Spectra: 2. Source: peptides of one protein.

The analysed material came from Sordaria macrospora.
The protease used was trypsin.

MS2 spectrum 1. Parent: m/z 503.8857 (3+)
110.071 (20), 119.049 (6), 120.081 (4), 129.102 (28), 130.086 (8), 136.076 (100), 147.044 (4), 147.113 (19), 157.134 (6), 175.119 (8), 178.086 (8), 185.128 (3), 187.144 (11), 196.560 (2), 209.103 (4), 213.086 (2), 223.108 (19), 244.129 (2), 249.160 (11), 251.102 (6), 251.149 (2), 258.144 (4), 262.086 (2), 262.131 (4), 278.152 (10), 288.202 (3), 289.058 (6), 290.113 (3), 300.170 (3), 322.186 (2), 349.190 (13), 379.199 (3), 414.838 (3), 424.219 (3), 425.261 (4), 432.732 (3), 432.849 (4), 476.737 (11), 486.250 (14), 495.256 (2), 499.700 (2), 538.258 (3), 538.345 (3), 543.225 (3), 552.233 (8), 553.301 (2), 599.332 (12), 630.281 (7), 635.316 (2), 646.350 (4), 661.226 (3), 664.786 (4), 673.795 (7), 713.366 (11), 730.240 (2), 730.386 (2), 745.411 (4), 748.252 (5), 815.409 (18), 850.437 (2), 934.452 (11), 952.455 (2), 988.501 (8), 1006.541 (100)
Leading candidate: YSGVC(+47.98)HTDLHAMK [90%]
Annotation:
110.071 20 imm. H
119.049 6 ?
120.081 4 ?
129.102 28 y1-H2O
130.086 8 y1-NH3
136.076 100 imm. Y
147.044 4 ?
147.113 19 y1
157.134 6 ?
175.119 8 ?
178.086 8 ?
185.128 3 ?
187.144 11 ?
196.560 2 ?
209.103 4 int. HA
213.086 2 ?
223.108 19 a2
244.129 2 int. SGV
249.160 11 ?
251.102 6 b2
251.149 2 int. LH
258.144 4 ?
262.086 2 ?
262.131 4 ?
278.152 10 y2
288.202 3 ?
289.058 6 int. C(+47.98)H
290.113 3 b3-H2O
300.170 3 y5^2
322.186 2 int. LHA
349.190 13 y3
379.199 3 ?
414.838 3 ?
424.219 3 ?
425.261 4 ?
432.732 3 ?
432.849 4 ?
476.737 11 y8^2
486.250 14 y4
495.256 2 ?
499.700 2 ?
538.258 3 ?
538.345 3 ?
543.225 3 y9-H2O^2
552.233 8 y9^2
553.301 2 ?
599.332 12 y5
630.281 7 y11^2
635.316 2 ?
646.350 4 ?
661.226 3 ?
664.786 4 y12-H2O^2
673.795 7 y12^2
713.366 11 ?
730.240 2 ?
730.386 2 ?
745.411 4 ?
748.252 5 ?
815.409 18 y7
850.437 2 ?
934.452 11 y8-H2O
952.455 2 ?
988.501 8 ?
1006.541 100 ?

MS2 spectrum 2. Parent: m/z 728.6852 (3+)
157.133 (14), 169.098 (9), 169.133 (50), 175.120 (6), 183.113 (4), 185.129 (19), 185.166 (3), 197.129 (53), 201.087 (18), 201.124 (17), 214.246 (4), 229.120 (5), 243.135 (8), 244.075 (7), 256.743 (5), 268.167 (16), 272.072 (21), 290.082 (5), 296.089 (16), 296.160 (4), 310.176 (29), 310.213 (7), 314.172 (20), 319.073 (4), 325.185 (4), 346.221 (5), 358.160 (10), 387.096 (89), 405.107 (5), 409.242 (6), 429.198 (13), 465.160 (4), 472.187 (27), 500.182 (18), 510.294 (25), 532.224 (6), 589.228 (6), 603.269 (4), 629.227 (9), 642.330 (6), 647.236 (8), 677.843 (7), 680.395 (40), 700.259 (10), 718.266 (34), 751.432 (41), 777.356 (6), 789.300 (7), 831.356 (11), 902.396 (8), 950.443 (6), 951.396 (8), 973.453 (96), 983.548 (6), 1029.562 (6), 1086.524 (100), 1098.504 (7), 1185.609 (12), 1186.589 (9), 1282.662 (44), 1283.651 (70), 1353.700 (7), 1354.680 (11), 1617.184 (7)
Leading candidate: EC(+57.02)DLEAIAPVLC(+119.00)AGITVYK [90%]
Annotation:
157.133 14 int. AI-CO
169.098 9 int. AP
169.133 50 int. PV-CO
175.120 6 ?
183.113 4 int. TV-H2O
185.129 19 int. AI
185.166 3 ?
197.129 53 int. PV
201.087 18 int. EA
201.124 17 int. TV
214.246 4 ?
229.120 5 int. DL
243.135 8 int. LE
244.075 7 ?
256.743 5 ?
268.167 16 int. APV
272.072 21 b2-H2O
290.082 5 b2
296.089 16 ?
296.160 4 int. LEA-H2O
310.176 29 y2
310.213 7 int. PVL
314.172 20 int. LEA
319.073 4 ?
325.185 4 ?
346.221 5 ?
358.160 10 int. DLE
387.096 89 b3-H2O
405.107 5 b3
409.242 6 y3
429.198 13 int. DLEA
465.160 4 ?
472.187 27 ?
500.182 18 b4-H2O
510.294 25 y4
532.224 6 int. PVLC(+119.00)
589.228 6 ?
603.269 4 ?
629.227 9 b5-H2O
642.330 6 ?
647.236 8 b5
677.843 7 ?
680.395 40 y6
700.259 10 b6-H2O
718.266 34 b6
751.432 41 y7
777.356 6 ?
789.300 7 ?
831.356 11 b7
902.396 8 b8
950.443 6 ?
951.396 8 ?
973.453 96 y8
983.548 6 ?
1029.562 6 ?
1086.524 100 y9
1098.504 7 b10
1185.609 12 y10
1186.589 9 ?
1282.662 44 y11
1283.651 70 ?
1353.700 7 y12
1354.680 11 ?
1617.184 7 ?

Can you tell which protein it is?
alcohol dehydrogenase (SMACR_02442, A0A8S8ZTK0).

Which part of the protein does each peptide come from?
YSGVCHTDLHAMK (43-55), ECDLEAIAPVLCAGITVYK (146-164).

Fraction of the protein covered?
Residues covered: 32; residues in the protein: 353; coverage: 9%.